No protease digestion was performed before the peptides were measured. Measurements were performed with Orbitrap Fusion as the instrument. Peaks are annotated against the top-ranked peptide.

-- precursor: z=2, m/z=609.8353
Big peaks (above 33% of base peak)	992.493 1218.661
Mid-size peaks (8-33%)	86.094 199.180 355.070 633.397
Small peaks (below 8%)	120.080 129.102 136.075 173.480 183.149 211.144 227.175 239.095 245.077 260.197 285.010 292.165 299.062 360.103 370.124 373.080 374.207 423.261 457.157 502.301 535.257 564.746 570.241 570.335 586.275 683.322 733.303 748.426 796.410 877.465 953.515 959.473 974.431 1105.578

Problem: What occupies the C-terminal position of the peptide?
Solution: Leucine or isoleucine, i.e. L/I.

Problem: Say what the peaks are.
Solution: 260.197 (y2 +KL) | 423.261 (y3 +Y) | 633.397 (y5 +PI) | 748.426 (y6 +D) | 877.465 (y7 +E) | 992.493 (y8 +D) | 1105.578 (y9 +I) | 227.175 (b2 +II) | 586.275 (b5 +DED) | 683.322 (b6 +P) | 796.410 (b7 +I) | 959.473 (b8 +Y) | 199.180 (a2) | 1218.661 (parent) | 183.149 (int. PI-CO) | 211.144 (int. PI) | 245.077 (int. DE) | 292.165 (int. YK) | 360.103 (int. DED) | 374.207 (int. PIY) | 457.157 (int. DEDP) | 502.301 (int. PIYK) | 86.094 (imm(L/I)) | 136.075 (imm(Y))

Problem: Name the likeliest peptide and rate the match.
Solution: IIDEDPIYKL
Confidence: 99%